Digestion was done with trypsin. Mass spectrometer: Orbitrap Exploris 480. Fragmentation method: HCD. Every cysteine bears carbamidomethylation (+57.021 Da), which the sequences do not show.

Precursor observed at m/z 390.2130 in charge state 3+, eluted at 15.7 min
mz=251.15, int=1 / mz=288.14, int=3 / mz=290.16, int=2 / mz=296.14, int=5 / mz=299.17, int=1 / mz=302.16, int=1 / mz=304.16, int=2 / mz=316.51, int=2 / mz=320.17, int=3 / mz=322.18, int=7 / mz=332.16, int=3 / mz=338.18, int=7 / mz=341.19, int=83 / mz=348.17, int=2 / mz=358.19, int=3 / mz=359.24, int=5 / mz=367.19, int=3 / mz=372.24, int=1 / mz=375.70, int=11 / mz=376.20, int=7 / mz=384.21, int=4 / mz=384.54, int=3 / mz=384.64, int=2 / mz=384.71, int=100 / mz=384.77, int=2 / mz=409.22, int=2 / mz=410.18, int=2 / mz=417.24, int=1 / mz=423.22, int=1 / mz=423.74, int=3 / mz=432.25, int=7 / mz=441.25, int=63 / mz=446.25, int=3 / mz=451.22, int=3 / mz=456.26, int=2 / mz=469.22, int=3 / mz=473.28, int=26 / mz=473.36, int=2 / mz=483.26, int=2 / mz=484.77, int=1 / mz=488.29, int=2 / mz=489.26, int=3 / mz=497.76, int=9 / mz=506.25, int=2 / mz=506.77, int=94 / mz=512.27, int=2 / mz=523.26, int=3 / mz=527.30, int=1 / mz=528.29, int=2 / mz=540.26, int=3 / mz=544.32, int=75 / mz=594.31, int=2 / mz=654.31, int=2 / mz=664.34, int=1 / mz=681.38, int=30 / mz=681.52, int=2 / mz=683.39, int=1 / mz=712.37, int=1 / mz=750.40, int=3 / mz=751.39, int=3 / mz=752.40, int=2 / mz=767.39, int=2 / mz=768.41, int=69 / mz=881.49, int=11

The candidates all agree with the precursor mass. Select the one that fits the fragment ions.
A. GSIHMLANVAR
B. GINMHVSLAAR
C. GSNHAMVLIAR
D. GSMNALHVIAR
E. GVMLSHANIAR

Selected: E, GVMLSHANIAR.

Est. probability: 99%
Annotation: 288.14 [b(3)], 296.14 [internal SHA], 299.17 [internal ANI], 332.16 [internal MLS], 338.18 [y(9)^3+], 341.19 [y(6)^2+], 359.24 [y(3)], 375.70 [y(7)-H2O^2+], 376.20 [y(7)-NH3^2+], 384.21 [prec-H2O^3+], 384.54 [prec-NH3^3+], 384.71 [y(7)^2+], 410.18 [internal SHAN], 432.25 [y(8)-H2O^2+], 441.25 [y(8)^2+], 456.26 [y(4)-NH3], 469.22 [internal MLSH], 473.28 [y(4)], 497.76 [b(10)^2+], 506.77 [y(9)^2+], 544.32 [y(5)], 681.38 [y(6)], 750.40 [y(7)-H2O], 751.39 [y(7)-NH3], 768.41 [y(7)], 881.49 [y(8)]